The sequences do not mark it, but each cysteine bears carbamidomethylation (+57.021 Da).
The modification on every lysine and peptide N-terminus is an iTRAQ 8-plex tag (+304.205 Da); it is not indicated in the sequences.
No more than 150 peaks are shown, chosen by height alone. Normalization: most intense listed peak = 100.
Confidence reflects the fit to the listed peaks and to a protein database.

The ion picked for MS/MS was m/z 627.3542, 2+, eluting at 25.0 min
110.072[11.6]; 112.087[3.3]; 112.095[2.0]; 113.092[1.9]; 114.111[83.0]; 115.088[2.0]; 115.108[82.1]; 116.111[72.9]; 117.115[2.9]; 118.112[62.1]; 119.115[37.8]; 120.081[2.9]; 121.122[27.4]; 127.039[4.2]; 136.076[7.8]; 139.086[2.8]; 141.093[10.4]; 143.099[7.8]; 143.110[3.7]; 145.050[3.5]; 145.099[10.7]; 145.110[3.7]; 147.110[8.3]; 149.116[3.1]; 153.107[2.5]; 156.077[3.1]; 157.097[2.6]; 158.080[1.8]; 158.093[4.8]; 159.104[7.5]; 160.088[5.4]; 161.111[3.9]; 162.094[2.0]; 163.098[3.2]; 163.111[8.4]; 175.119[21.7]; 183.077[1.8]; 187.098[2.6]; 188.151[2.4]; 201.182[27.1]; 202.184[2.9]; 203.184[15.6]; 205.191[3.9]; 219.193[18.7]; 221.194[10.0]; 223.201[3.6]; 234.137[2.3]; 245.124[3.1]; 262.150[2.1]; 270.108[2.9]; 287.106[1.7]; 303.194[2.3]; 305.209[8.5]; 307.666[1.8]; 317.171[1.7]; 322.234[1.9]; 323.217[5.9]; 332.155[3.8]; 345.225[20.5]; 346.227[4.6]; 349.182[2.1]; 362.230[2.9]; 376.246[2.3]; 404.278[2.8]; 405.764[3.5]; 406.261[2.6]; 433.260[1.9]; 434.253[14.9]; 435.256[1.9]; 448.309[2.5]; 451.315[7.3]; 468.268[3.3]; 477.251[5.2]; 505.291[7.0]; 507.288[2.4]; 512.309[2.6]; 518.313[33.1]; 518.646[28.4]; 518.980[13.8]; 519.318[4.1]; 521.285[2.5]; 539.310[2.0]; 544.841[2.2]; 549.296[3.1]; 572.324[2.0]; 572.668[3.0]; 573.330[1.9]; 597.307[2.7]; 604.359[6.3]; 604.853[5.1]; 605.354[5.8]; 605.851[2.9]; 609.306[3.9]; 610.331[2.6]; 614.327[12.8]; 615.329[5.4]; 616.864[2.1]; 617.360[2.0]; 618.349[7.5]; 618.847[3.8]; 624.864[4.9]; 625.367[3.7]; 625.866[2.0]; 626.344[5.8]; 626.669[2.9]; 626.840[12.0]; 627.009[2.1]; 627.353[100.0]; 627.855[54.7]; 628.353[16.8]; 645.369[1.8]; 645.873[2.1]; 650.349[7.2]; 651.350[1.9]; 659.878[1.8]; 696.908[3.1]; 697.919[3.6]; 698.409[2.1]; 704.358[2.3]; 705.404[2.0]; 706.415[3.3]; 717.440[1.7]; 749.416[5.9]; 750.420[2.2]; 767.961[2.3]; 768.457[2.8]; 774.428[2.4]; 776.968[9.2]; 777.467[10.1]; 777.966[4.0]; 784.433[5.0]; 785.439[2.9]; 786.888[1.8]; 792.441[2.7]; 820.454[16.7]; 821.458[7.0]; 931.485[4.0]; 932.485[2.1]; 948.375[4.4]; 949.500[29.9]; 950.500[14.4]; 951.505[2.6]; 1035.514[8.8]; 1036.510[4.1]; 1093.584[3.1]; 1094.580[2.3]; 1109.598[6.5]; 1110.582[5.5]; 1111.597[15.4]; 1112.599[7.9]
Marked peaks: 175.119 = y1 +R; 262.150 = y2 +S; 349.182 = y3 +S; 549.296 = y5 +SI; 650.349 = y6 +T; 749.416 = y7 +V; 820.454 = y8 +A; 434.253 = b1 +E; 505.291 = b2 +A; 604.359 = b3 +V; 705.404 = b4 +T; 792.441 = b5 +S; 158.093 = y1-NH3; 245.124 = y2-NH3; 332.155 = y3-NH3; 774.428 = b5-H2O; 618.349 = precursor-H2O++; 627.353 = precursor++; 112.087 = immonium R-NH3; 114.111 = reporter; 115.108 = reporter; 116.111 = reporter; 117.115 = reporter; 118.112 = reporter; 119.115 = reporter; 121.122 = reporter; 435.256 = b1 isotope; 618.847 = precursor-H2O++ isotope; 627.855 = precursor++ isotope; 628.353 = precursor++ 2nd isotope; 651.350 = y6 isotope; 750.420 = y7 isotope; 821.458 = y8 isotope
Shortlist:
1) EAVTSISSR, probability 99%
PTMs: only the fixed ones | Molecular formula: C45[13C]7H92N15[15N]O19 | Monoisotopic mass: 1252.6930 Da | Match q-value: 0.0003 | Protein match: Fibrinogen C-terminal domain-containing protein (C7M84_022588, A0A423U6A3) | Protein positions: 330-338 | Taxon: Penaeus vannamei | Residues whose order the peaks leave open: none

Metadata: Sample: Penaeus vannamei. Conditions of this sample: material: hepatopancreas; treatment: white spot syndrome virus infection; time: 12 h post infection. Cleavage enzyme: trypsin. Measurements were performed with Q Exactive HF as the instrument.